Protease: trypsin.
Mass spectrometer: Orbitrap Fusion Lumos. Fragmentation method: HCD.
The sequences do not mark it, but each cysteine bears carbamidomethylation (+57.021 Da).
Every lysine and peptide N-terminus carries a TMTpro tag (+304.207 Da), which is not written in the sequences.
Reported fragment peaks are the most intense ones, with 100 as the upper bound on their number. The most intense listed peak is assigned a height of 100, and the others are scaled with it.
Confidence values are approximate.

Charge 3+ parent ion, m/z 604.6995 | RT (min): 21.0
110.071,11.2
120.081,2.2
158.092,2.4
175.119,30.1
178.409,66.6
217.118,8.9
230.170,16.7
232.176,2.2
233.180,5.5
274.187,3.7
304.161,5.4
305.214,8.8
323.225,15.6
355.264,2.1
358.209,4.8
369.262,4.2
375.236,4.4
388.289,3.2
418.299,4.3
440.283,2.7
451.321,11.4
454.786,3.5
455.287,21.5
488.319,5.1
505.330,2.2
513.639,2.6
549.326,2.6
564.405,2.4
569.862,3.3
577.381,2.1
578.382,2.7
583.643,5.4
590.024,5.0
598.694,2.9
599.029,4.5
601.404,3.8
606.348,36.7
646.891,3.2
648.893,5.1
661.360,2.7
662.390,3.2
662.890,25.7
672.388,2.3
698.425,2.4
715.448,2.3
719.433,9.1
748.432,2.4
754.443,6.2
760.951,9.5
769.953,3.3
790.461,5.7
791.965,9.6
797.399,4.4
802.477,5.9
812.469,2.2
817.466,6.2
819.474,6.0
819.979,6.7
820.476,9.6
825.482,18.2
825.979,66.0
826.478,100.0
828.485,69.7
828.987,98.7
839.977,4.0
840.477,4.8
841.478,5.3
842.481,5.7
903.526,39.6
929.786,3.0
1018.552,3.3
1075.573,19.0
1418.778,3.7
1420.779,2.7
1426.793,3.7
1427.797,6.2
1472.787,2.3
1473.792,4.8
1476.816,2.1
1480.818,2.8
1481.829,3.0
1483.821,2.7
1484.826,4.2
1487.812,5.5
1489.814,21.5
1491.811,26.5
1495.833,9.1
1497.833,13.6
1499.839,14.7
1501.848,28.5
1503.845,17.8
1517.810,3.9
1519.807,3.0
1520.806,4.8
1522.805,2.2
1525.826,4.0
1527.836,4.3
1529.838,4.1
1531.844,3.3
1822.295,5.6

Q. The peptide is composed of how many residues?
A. The peptide has 11 residues.

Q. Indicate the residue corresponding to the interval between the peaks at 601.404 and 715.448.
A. The gap amounts to 114.044; the matching residue is asparagine (N) at residue mass 114.043.

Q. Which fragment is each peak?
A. 175.119 = y1 +R; 274.187 = y2 +V; 375.236 = y3 +T; 488.319 = y4 +I; 601.404 = y5 +I; 715.448 = y6 +N; 802.477 = y7 +S; 903.526 = y8 +T; 1018.552 = y9 +D; 1075.573 = y10 +G; 369.262 = b1++ +K; 455.287 = b3++ +GD; 549.326 = b5++ +TS; 606.348 = b6++ +N; 662.890 = b7++ +I; 719.433 = b8++ +I; 769.953 = b9++ +T; 158.092 = y1-NH3; 358.209 = y3-NH3; 698.425 = y6-NH3; 760.951 = b9-H2O++; 598.694 = p-H2O+++; 599.029 = p-NH3+++; 305.214 = intact tag

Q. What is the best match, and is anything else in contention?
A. KGDTSNIITVR (99%)